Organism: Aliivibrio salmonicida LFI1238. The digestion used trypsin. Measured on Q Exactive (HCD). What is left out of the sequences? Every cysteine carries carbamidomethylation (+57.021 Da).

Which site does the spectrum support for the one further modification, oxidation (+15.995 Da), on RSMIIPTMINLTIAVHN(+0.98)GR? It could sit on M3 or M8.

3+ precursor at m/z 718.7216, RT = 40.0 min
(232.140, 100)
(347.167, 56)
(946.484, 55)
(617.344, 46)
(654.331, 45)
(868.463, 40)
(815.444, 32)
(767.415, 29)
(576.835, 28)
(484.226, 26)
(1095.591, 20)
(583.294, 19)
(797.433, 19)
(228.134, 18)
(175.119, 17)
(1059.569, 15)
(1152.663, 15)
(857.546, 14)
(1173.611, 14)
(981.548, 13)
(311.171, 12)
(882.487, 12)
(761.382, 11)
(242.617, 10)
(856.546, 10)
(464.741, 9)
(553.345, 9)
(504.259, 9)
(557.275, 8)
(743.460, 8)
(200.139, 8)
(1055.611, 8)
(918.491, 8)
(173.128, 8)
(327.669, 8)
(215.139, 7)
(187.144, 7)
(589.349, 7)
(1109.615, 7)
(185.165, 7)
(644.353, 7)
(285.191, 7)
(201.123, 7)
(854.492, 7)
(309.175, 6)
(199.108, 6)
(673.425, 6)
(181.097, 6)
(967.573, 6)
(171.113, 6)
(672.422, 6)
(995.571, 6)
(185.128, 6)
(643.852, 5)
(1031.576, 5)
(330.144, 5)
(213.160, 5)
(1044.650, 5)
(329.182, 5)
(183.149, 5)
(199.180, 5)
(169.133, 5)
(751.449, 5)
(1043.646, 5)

It is on M3, making the peptide RSM(+15.99)IIPTMINLTIAVHN(+0.98)GR. Judged by b5 at 617.344, b7 at 815.444 and y16^2 at 882.487, the fit is to M3 and not to M8.

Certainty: high
Peak annotations:
* 232.140 = y2
* 347.167 = y3
* 946.484 = b8
* 617.344 = b5
* 654.331 = y6
* 868.463 = y8
* 815.444 = b7
* 767.415 = y7
* 484.226 = y4
* 1095.591 = y10
* 583.294 = y5
* 797.433 = b7-18
* 228.134 = int. IN
* 175.119 = y1
* 1059.569 = b9
* 1173.611 = b10
* 981.548 = y9
* 311.171 = int. NLT-18
* 882.487 = y16^2
* 242.617 = y4^2
* 464.741 = b8-18^2
* 553.345 = b5-64
* 504.259 = b4
* 557.275 = int. PTMIN
* 200.139 = int. IN-28
* 918.491 = a8
* 327.669 = y6^2
* 215.139 = int. LT
* 187.144 = int. LT-28
* 589.349 = a5
* 1109.615 = b10-64
* 644.353 = b11^2 M+1
* 309.175 = b5^2
* 199.108 = int. PT
* 181.097 = int. PT-18
* 171.113 = int. AV
* 995.571 = b9-64
* 185.128 = int. IA
* 643.852 = b11^2
* 1031.576 = a9
* 330.144 = y3-17
* 329.182 = int. NLT
* 751.449 = b7-64